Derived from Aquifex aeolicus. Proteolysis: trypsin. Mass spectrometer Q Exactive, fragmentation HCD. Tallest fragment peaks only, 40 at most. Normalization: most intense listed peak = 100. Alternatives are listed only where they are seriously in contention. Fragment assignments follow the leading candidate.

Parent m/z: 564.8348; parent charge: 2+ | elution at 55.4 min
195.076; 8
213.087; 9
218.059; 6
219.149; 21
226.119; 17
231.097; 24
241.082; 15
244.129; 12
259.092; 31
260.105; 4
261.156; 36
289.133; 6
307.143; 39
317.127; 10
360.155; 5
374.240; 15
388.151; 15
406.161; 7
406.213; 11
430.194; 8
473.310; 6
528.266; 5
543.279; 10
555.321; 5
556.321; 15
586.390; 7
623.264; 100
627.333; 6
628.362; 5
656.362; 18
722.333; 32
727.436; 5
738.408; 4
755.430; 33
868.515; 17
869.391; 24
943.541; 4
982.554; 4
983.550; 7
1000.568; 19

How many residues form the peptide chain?
Number of residues: 10.

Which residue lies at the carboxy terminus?
K (lysine).

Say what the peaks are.
261.16,y2
374.24,y3
473.31,y4
586.39,y5
943.54,y8
1000.57,y9
430.19,b4
543.28,b5
656.36,b6
755.43,b7
868.52,b8
982.55,b9
244.13,y2-NH3
983.55,y9-NH3
738.41,b7-NH3
628.36,a6
727.44,a7
556.32,precursor-NH3^2+

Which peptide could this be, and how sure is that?
1. KGEDILVINK (confident)
Probably mixed in: EEFVGC(+57.02)VC(+57.02)K (2+), giving b2 259.09, y2 307.14, b3 406.16, y3 406.21, y5 623.26, y6 722.33